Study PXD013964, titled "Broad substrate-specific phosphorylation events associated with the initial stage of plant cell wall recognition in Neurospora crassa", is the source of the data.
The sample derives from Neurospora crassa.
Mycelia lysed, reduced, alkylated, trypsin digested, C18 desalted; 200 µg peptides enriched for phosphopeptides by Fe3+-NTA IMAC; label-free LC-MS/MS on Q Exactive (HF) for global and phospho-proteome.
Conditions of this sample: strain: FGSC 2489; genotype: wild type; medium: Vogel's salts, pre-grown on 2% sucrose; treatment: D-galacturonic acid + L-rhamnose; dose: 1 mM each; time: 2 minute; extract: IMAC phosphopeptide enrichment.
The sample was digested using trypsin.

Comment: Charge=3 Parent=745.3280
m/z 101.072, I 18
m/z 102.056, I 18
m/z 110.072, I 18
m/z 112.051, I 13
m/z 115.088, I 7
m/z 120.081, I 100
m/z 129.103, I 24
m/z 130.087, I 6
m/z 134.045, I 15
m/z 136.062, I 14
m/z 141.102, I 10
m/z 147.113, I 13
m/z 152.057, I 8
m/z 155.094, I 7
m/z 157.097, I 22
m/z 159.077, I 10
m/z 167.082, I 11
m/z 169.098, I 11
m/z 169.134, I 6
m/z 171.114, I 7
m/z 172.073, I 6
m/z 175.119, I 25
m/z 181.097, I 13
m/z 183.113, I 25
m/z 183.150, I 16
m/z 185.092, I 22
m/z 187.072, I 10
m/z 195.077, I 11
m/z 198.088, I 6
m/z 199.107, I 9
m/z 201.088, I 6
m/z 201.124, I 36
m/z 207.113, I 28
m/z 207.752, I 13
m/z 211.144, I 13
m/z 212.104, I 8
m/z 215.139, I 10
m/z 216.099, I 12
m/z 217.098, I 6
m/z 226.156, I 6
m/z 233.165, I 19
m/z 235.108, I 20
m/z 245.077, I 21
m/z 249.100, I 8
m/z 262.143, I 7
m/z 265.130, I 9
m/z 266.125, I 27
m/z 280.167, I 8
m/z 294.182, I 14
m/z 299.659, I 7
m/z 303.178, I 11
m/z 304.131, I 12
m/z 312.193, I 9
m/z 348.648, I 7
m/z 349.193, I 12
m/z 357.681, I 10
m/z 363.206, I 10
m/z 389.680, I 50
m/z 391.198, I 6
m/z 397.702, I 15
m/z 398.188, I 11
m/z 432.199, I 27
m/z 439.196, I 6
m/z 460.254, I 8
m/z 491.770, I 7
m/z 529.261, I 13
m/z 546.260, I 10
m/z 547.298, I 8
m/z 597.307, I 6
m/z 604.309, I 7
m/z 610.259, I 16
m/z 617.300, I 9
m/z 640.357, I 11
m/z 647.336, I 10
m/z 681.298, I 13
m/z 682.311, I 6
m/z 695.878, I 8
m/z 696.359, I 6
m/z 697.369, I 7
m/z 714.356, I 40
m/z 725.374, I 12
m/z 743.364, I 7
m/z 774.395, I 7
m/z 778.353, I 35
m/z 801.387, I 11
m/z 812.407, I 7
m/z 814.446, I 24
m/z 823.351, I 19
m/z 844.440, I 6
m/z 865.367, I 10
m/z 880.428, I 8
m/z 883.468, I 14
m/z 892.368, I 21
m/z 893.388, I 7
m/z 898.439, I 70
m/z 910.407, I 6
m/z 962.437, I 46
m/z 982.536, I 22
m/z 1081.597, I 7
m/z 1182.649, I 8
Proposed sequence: HQPS[Phospho]PPVSFSQPSPAGSM[Oxidation]GSR 0.99
Elemental formula: C91H141N28O34PS
Calculated mass: 2232.9623 Da
Mass error: -0.1 ppm
Explained intensity: 43%
Backbone bonds with an ion: 7 of 20
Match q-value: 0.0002
Protein match: Nudix hydrolase domain-containing protein (NCU07889, Q7SB05)
Species: Neurospora crassa
Observed mass: 2232.962 Da
Interpreted peaks: 101.072 imm(Q); 110.072 imm(H); 120.081 imm(F); 175.119 y1; 198.088 AGS-H2O internal; 216.099 AGS internal; 249.100 b2-NH3; 265.130 b5-H3PO4²⁺; 266.125 b2; 294.182 PPV internal; 357.681 y8-CH4SO²⁺; 389.680 y8²⁺; 432.199 b4-H3PO4; 546.260 y6-CH4SO; 610.259 y6; 617.300 y7-CH4SO; 681.298 y7; 714.356 y8-CH4SO; 725.374 b7-H3PO4; 778.353 y8; 801.387 y9-CH4SO; 812.407 b8-H3PO4; 823.351 b7; 892.368 b8-H2O; 898.439 y10-CH4SO; 962.437 y10